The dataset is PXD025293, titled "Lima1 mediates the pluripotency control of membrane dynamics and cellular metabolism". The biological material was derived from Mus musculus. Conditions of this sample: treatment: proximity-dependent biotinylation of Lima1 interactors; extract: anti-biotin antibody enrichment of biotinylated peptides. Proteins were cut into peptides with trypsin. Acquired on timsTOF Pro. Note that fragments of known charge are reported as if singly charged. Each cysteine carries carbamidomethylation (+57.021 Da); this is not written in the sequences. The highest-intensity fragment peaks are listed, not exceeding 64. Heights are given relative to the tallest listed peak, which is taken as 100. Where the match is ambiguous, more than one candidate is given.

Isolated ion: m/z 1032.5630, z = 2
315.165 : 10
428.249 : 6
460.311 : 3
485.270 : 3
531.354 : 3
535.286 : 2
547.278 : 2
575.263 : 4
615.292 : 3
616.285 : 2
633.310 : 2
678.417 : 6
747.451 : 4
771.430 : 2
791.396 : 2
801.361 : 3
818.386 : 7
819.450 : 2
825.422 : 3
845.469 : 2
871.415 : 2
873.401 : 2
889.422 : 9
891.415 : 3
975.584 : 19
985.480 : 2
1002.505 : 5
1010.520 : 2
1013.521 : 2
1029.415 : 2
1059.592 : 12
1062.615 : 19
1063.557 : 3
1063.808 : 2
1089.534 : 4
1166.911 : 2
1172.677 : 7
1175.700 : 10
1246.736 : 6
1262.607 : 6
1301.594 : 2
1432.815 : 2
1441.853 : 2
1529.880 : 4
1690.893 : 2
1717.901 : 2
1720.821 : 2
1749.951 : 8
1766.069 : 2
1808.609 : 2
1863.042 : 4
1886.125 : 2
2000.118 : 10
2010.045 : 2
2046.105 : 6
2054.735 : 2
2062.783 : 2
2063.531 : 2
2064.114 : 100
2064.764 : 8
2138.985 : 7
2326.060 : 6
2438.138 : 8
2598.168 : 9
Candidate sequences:
#1 NSLIGM(+15.99)WALSPTVFALLSK 99%
Modifications: oxidation on M6
Calculated monoisotopic mass: 2063.1125 Da
Share of listed intensity explained: 61%
Cleavages seen: 13 of 18
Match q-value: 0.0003
Organism: Mus musculus
Observed mass: 2063.111 Da
Fragment annotation: 460.311 y4; 531.354 y5; 678.417 y6; 975.584 y9; 1062.615 y10; 1175.700 y11; 1246.736 y12; 1432.815 y13; 1749.951 y16; 1863.042 y17; 315.165 b3; 428.249 b4; 485.270 b5; 818.386 b7; 889.422 b8; 1002.505 b9; 1089.534 b10; 1717.901 b16; 801.361 b7-NH3; 825.422 b8-CH4SO; 871.415 b8-H2O; 985.480 b9-NH3; 2064.114 p